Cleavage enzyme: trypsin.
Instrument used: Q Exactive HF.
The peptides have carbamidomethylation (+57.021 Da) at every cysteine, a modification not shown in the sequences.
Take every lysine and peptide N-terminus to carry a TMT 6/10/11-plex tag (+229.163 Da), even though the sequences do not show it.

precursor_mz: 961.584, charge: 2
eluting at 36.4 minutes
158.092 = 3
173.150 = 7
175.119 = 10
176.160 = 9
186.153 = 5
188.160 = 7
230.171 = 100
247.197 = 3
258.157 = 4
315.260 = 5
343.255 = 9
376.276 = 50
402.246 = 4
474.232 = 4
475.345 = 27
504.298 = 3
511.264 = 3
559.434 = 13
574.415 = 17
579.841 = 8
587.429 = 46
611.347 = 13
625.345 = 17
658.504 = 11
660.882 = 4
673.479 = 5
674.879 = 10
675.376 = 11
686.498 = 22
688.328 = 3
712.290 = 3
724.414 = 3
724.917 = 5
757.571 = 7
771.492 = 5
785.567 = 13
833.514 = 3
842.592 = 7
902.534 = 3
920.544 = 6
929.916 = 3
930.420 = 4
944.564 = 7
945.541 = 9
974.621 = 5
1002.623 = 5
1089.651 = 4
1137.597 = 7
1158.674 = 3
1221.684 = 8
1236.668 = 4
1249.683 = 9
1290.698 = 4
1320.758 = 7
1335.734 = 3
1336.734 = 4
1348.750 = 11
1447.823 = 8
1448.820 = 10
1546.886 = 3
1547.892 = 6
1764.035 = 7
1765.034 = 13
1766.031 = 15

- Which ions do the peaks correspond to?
  376.276  y1
475.345  y2
574.415  y3
673.479  y4
833.514  y5
920.544  y6
1137.597  y8
1236.668  y9
1335.734  y10
587.429  b1
686.498  b2
785.567  b3
842.592  b4
1002.623  b5
1089.651  b6
1249.683  b7
625.345  b7++
1348.750  b8
674.879  b8++
1447.823  b9
724.414  b9++
1546.886  b10
902.534  y6-H2O
559.434  a1
658.504  a2
757.571  a3
974.621  a5
1221.684  a7
1320.758  a8
230.171  tag ion
675.376  b8++ M+1
724.917  b9++ M+1
1336.734  y10 M+1
1448.820  b9 M+1
1547.892  b10 M+1

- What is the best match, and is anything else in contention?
  KVVGCSCVVVK
Reliability: very high, 99%